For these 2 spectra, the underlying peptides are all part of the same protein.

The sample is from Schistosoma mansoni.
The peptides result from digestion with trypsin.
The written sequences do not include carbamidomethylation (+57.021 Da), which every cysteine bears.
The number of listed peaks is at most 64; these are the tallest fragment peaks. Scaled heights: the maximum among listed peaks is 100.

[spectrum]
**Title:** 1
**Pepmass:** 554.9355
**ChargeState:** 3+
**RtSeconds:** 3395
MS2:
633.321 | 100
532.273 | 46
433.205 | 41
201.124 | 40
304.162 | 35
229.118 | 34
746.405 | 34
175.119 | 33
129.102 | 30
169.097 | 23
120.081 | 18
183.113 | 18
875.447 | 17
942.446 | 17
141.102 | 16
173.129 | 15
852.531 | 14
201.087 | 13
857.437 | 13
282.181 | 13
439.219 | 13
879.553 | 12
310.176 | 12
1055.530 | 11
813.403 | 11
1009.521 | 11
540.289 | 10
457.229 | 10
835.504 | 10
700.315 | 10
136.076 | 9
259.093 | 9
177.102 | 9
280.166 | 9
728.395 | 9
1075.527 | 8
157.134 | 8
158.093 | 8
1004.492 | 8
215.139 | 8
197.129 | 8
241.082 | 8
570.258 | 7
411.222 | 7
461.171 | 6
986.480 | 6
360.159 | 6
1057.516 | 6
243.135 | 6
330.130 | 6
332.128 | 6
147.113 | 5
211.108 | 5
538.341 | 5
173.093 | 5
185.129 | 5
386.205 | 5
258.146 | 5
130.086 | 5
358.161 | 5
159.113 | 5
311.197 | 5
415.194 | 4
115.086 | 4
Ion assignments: 175.119 [y1+ +R] | 304.162 [y2+ +E] | 433.205 [y3+ +E] | 532.273 [y4+ +V] | 633.321 [y5+ +T] | 746.405 [y6+ +L] | 875.447 [y7+ +E] | 1004.492 [y8+ +E] | 1075.527 [y9+ +A] | 229.118 [b2+ +EV] | 457.229 [b4+ +VE] | 158.093 [y1-NH3+] | 415.194 [y3-H2O+] | 728.395 [y6-H2O+] | 857.437 [y7-H2O+] | 986.480 [y8-H2O+] | 1057.516 [y9-H2O+] | 211.108 [b2-H2O+] | 310.176 [b3-H2O+] | 439.219 [b4-H2O+] | 570.258 [b5-H2O+] | 201.124 [a2+] | 173.093 [int(AE-CO)] | 197.129 [int(LT-H2O)] | 201.087 [int(AE)] | 215.139 [int(LT)] | 241.082 [int(EE-H2O)] | 243.135 [int(EL)] | 259.093 [int(EE)] | 330.130 [int(AEE)] | 332.128 [int(EMA)] | 358.161 [int(VEE)] | 360.159 [int(VEM)] | 461.171 [int(EMAE)]
ID: EVVEMAEELTVEER (99%)

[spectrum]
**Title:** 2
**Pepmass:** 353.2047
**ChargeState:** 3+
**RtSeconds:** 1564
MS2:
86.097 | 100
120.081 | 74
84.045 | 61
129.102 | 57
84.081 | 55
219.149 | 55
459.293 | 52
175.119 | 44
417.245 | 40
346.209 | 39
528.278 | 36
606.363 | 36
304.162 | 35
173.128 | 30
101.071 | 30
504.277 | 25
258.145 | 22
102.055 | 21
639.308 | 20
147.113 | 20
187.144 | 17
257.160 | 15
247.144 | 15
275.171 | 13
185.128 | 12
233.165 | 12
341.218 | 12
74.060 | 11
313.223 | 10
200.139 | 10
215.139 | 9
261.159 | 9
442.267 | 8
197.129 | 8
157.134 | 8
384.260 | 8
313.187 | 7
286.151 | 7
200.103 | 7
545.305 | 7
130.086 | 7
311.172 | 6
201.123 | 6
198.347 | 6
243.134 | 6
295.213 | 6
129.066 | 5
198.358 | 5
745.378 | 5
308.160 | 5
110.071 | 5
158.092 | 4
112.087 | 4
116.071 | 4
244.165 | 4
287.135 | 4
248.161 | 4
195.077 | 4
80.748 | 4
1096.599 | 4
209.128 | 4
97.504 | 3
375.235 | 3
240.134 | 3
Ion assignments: 175.119 [y1+ +R] | 304.162 [y2+ +E] | 417.245 [y3+ +L] | 209.128 [y3++] | 545.305 [y4+ +Q] | 745.378 [y6+ +AE] | 200.139 [b2+ +AK] | 313.223 [b3+ +L] | 384.260 [b4+ +A] | 158.092 [y1-NH3+] | 286.151 [y2-H2O+] | 287.135 [y2-NH3+] | 528.278 [y4-NH3+] | 295.213 [b3-H2O+] | 442.267 [int(KLAE)] | 84.045 [imm. E-H2O] | 84.081 [imm. K-NH3] | 86.097 [imm. L/I] | 101.071 [imm. Q] | 102.055 [imm. E] | 112.087 [imm. R-NH3]
ID: AKLAEQLER (99%)

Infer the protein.
14-3-3 epsilon (Q9U491).

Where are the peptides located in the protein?
AKLAEQLER (11-19), EVVEMAEELTVEER (29-42).

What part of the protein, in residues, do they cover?
The peptides cover 23 of the 249 residues, i.e. 9%.